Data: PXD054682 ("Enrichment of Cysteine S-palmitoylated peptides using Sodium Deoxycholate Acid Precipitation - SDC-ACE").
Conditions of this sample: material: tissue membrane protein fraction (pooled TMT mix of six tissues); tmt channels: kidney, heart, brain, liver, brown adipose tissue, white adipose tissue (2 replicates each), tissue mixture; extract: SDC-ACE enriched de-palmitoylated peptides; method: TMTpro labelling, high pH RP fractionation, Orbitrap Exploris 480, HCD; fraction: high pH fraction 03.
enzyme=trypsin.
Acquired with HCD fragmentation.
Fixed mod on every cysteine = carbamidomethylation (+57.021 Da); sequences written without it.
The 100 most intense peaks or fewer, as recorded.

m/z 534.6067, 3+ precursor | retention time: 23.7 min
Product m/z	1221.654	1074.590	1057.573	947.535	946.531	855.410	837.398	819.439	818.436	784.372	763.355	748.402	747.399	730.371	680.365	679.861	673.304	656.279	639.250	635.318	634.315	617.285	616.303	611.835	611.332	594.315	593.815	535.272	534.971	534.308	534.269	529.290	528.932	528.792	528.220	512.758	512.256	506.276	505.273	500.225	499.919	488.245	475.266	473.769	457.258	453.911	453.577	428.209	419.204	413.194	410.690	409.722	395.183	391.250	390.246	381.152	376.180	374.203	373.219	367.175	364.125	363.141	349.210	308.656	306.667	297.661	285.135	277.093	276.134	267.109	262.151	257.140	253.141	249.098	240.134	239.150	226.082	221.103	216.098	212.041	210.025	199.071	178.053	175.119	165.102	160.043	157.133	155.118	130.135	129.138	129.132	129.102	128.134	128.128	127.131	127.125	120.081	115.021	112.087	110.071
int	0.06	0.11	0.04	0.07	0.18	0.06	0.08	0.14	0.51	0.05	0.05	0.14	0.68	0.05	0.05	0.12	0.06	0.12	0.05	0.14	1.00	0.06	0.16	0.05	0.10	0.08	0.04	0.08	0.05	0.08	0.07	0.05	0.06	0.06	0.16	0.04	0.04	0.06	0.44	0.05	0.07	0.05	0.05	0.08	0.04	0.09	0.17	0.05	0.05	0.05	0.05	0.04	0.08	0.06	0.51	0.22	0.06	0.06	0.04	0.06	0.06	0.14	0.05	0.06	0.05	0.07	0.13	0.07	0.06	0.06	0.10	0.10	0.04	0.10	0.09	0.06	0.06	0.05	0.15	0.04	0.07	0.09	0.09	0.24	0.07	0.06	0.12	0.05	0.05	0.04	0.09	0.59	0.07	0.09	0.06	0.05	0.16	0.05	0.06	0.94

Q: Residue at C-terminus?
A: Residue: arginine (R).

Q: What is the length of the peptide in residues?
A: Its length is 13 residues.

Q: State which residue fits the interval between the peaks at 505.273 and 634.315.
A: They sit 129.042 apart, and that matches glutamate (E) (residue mass 129.043).

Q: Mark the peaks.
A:
  175.119 y1
  262.151 y2
  390.246 y3
  505.273 y4
  253.141 y4 2+
  634.315 y5
  747.399 y6
  374.203 y6 2+
  818.436 y7
  409.722 y7 2+
  946.531 y8
  473.769 y8 2+
  1074.590 y9
  1221.654 y10
  611.332 y10 2+
  679.861 y11 2+
  453.577 y11 3+
  381.152 b3
  528.220 b4
  656.279 b5
  784.372 b6
  855.410 b7
  428.209 b7 2+
  373.219 y3-NH3
  488.245 y4-NH3
  616.303 y5-H2O
  617.285 y5-NH3
  308.656 y5-H2O 2+
  730.371 y6-NH3
  528.792 y9-H2O 2+
  226.082 b2-H2O
  363.141 b3-H2O
  364.125 b3-NH3
  639.250 b5-NH3
  837.398 b7-H2O
  419.204 b7-H2O 2+
  216.098 a2
  500.225 a4
  528.932 precursor-NH3 3+
  249.098 int EH-H2O
  257.140 int HF-CO
  267.109 int EH
  276.134 int FQ
  285.135 int HF
  413.194 int HFQ
  475.266 int FQKA
  110.071 imm H
  112.087 imm R-NH3
  120.081 imm F
  391.250 y3 isotope
  453.911 y11 3+ isotope
  506.276 y4 isotope
  529.290 y9-H2O 2+ isotope
  611.835 y10 2+ isotope
  635.318 y5 isotope
  680.365 y11 2+ isotope
  748.402 y6 isotope
  819.439 y7 isotope
  947.535 y8 isotope

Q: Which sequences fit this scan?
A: NEHFQKAIEDKSR
Reliability: 99%